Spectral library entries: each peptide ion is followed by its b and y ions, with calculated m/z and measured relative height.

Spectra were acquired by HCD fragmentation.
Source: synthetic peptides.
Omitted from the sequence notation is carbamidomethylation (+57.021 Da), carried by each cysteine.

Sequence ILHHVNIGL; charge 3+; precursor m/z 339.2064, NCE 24
132.102:36% y1
189.123:11% y2
227.175:7% b2
300.684:4% b5²⁺
357.706:100% b6²⁺
364.234:4% b3
414.248:24% b7²⁺
442.759:40% b8²⁺
451.764:2% y8²⁺
501.293:6% b4
714.405:51% b6

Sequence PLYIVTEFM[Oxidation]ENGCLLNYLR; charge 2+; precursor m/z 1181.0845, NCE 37
175.119:14% y1
211.144:100% b2
288.203:5% y2
374.207:100% b3
451.266:6% y3
487.292:20% b4
565.309:12% y4
586.360:5% b5
678.393:8% y5
791.477:4% y6
951.508:5% y7
1008.530:11% y8
1122.572:12% y9
1251.615:12% y10
1545.719:1% y12
1775.809:2% y14

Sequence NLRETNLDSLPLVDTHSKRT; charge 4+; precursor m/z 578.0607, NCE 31
120.066:2% y1
228.134:2% b2
276.167:1% y2
364.688:3% b6²⁺
365.204:5% y6²⁺
384.235:1% b3
385.216:21% y10³⁺
421.230:2% b7²⁺
422.717:1% y7²⁺
472.251:10% y8²⁺
478.743:4% b8²⁺
491.294:3% y4
522.259:5% b9²⁺
528.793:8% y9²⁺
577.320:100% y10²⁺
614.326:3% b5
628.353:3% y5
633.862:4% y11²⁺
677.378:12% y12²⁺
694.703:2% y18³⁺
728.369:15% b6
734.891:11% y13²⁺
791.433:1% y14²⁺
841.441:3% b15²⁺
841.453:3% b7
844.427:7% y7
943.496:6% y8
956.480:3% b8
1043.512:8% b9
1153.632:2% y10
1156.596:3% b10